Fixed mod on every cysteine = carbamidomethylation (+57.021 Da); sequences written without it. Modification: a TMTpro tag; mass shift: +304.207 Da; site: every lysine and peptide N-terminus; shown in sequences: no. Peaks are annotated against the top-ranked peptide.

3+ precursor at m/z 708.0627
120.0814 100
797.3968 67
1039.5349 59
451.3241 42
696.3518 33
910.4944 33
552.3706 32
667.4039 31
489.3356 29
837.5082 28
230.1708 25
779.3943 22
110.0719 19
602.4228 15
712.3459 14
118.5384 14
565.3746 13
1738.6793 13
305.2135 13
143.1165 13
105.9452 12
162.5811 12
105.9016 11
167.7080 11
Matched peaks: 120.0814 immonium F; 451.3241 y1; 552.3706 y2; 667.4039 y3; 696.3518 b3; 779.3943 b4-H2O; 797.3968 b4; 837.5082 y5; 910.4944 b5; 1039.5349 b6
Likeliest peptide: FEDTLEFVGIDTK
Match confidence: 99%
Other contenders: none found
Modifications: only the fixed ones | Elemental formula: C85[13C]14H154N16[15N]4O30 | Calculated mass: 2121.1491 Da | Mass error: +8.1 ppm | Share of listed intensity explained: 68% | Backbone bonds with an ion: 8 of 12 | Species: Mus musculus | Measured neutral mass: 2121.166 Da

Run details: The sample was obtained from Mus musculus. The sample: material: medial prefrontal cortex. Protease: trypsin. Recorded on Orbitrap Fusion Lumos.